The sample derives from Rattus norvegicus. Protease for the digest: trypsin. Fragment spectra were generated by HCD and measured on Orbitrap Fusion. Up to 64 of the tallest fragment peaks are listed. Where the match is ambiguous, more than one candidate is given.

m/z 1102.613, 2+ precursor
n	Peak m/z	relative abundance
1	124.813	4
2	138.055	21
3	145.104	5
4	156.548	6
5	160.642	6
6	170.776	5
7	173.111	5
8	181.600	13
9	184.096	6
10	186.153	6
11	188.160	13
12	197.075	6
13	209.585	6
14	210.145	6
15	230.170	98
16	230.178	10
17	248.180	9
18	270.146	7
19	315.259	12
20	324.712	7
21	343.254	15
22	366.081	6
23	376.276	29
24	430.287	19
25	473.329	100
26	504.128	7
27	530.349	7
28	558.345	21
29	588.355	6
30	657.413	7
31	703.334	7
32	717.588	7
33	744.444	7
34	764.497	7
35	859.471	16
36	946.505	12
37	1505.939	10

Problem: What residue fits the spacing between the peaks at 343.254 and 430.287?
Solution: Subtraction gives 87.033, which matches the residue mass of serine (S) (87.032).

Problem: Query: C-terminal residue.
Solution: Lysine [K].

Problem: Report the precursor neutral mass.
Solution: Neutral mass = 2 × (m/z − 1.00728) = 2203.211 Da.

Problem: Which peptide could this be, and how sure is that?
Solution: [TMT6plex]-LSQVSDSVSGQTVVDPK[TMT6plex]
Estimated confidence: secure
Alternatives: none close

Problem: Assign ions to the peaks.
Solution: {"376.28": "y1", "473.33": "y2", "588.36": "y3", "343.25": "b1", "430.29": "b2", "558.35": "b3", "657.41": "b4", "744.44": "b5", "859.47": "b6", "946.51": "b7", "315.26": "a1", "530.35": "a3", "230.17": "intact tag"}

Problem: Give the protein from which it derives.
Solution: Pre-mRNA-processing factor 6 (Prpf6, A1A5S1), residues 255 to 271; the same sequence is also encoded elsewhere (other genes: 1).

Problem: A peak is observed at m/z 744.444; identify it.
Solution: The peak at m/z 744.444 is b5: the first 5 residues (LSQVS), charge 1+.

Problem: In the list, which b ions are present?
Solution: b1, b2, b3, b4, b5, b6 and b7.

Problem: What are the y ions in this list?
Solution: y1, y2 and y3.